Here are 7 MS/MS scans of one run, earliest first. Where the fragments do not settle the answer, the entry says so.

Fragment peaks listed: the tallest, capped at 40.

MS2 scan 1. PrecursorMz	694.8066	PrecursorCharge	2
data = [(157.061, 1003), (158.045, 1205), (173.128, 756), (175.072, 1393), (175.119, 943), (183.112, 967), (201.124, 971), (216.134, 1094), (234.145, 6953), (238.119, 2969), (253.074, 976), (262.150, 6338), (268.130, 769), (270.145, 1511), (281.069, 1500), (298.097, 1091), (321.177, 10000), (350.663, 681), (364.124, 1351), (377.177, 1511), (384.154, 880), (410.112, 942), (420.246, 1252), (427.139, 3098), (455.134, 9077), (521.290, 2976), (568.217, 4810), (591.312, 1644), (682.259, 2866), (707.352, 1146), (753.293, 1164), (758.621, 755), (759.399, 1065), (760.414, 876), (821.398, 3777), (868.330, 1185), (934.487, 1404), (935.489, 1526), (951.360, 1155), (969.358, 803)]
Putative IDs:
1) [Formyl]-EC[Carbamidomethyl]HLNADTVSSK (confidence 90%)
Residues whose order the peaks leave open: C2-H3, S11-K12
What each peak is: 234.15: y2 | 321.18: y3 | 420.25: y4 | 521.29: y5 | 707.35: y7 | 821.40: y8 | 934.49: y9 | 158.05: b1 | 455.13: b3 | 568.22: b4 | 682.26: b5 | 753.29: b6 | 868.33: b7 | 969.36: b8 | 216.13: y2-H2O | 951.36: b8-H2O | 427.14: a3 | 157.06: internal-SS-H2O | 173.13: internal-TV-CO | 175.07: internal-SS | 183.11: internal-TV-H2O | 201.12: internal-TV | 298.10: internal-C[Carbamidomethyl]H | 935.49: y9 M+1

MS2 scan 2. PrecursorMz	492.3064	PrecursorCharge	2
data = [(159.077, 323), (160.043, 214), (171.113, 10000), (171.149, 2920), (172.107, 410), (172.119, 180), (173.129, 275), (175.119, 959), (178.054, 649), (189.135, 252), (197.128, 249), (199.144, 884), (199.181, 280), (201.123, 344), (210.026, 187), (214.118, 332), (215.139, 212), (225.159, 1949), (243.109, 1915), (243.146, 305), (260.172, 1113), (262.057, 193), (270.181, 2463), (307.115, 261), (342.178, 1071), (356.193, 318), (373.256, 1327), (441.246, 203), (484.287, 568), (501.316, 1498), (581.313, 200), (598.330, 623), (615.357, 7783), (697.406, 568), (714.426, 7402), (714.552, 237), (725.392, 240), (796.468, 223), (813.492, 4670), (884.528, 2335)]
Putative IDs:
1) VAVVNQIAR[Methyl] (confidence 90%)
Residues whose order the peaks leave open: none
What each peak is: 189.14: y1 | 260.17: y2 | 373.26: y3 | 501.32: y4 | 615.36: y5 | 714.43: y6 | 813.49: y7 | 884.53: y8 | 171.11: b2 | 270.18: b3 | 172.11: y1-NH3 | 243.15: y2-NH3 | 484.29: y4-NH3 | 598.33: y5-NH3 | 697.41: y6-NH3 | 796.47: y7-NH3 | 171.15: internal-VV-CO | 199.14: internal-VV | 214.12: internal-VN | 243.11: internal-NQ | 342.18: internal-VNQ | 356.19: internal-NQI | 441.25: internal-VVNQ

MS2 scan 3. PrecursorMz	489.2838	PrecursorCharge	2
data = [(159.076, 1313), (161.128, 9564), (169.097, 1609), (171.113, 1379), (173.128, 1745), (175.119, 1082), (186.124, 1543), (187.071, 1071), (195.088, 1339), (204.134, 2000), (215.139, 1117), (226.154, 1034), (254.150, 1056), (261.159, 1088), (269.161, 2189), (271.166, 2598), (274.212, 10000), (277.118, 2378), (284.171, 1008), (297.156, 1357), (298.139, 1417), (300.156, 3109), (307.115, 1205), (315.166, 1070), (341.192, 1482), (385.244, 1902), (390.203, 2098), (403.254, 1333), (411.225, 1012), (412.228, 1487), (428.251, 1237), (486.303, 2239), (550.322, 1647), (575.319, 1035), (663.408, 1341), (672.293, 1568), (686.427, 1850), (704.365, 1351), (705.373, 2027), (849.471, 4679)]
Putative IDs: unknown

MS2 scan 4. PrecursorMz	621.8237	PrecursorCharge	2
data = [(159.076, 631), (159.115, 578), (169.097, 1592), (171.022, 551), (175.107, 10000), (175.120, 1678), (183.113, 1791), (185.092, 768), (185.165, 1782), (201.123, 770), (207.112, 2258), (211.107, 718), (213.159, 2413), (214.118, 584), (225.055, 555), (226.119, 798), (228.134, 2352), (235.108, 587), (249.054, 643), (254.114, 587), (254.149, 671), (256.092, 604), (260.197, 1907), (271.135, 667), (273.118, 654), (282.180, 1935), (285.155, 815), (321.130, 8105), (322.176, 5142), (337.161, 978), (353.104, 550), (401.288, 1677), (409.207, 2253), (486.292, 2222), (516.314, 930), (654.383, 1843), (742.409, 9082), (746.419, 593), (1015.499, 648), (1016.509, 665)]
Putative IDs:
1) LNGTDPED[Methyl]VIR (confidence 45%)
2) LNGTDPEDVIR[Methyl] (confidence 15%)
What each peak is, taking the likeliest candidate: 175.12: y1 | 516.31: y4 | 742.41: y6 | 1015.50: y9 | 228.13: b2 | 285.16: b3 | 211.11: b2-NH3 | 273.12: internal-NGT | 1016.51: y9 M+1

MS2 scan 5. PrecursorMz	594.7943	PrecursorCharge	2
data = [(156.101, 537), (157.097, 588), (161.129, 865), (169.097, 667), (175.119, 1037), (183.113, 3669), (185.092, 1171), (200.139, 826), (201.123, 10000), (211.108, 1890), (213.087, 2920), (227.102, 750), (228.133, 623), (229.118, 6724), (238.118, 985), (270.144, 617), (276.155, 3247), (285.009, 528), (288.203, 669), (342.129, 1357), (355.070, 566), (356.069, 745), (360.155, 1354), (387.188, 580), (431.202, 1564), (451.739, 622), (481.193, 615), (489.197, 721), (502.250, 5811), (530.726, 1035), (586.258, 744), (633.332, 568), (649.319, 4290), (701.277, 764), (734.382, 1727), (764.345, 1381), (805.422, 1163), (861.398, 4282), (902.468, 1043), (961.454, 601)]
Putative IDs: not identified

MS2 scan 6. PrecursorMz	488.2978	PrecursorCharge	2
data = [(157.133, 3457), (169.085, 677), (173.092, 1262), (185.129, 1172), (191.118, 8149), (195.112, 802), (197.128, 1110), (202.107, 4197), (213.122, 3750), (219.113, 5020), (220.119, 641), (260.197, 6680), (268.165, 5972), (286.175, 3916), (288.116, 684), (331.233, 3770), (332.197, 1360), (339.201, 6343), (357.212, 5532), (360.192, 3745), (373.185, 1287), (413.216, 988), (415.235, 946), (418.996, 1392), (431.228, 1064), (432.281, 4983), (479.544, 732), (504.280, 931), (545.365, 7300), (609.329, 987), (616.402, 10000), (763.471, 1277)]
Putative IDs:
1) [Formyl]-IAFAITAIK (confidence 90%)
Residues whose order the peaks leave open: I1-A2, I8-K9
What each peak is: 260.20: y2 | 331.23: y3 | 432.28: y4 | 545.37: y5 | 616.40: y6 | 763.47: y7 | 213.12: b2 | 360.19: b3 | 431.23: b4 | 195.11: b2-H2O | 413.22: b4-H2O | 185.13: a2 | 332.20: a3 | 173.09: internal-TA | 191.12: internal-AF-CO | 219.11: internal-AF | 268.17: internal-AIT-H2O | 286.18: internal-AIT | 357.21: internal-AITA

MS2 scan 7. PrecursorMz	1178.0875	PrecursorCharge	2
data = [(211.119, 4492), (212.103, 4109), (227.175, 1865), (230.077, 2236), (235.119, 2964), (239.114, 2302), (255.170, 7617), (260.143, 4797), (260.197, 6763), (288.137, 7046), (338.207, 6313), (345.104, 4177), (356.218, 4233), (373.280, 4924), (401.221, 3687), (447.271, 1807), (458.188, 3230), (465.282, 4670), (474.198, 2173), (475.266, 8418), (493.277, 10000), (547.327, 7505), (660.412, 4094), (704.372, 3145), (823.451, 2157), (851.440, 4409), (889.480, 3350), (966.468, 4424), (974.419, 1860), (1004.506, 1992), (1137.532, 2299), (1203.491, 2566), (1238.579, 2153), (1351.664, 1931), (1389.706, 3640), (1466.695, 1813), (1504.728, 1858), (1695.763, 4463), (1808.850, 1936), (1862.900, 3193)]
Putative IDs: no peptide assigned

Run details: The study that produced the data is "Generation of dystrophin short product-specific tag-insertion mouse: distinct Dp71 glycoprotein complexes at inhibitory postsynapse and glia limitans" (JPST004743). Source organism: Mus musculus. Cleavage enzyme: trypsin. Fragment spectra were generated by HCD and measured on Q Exactive.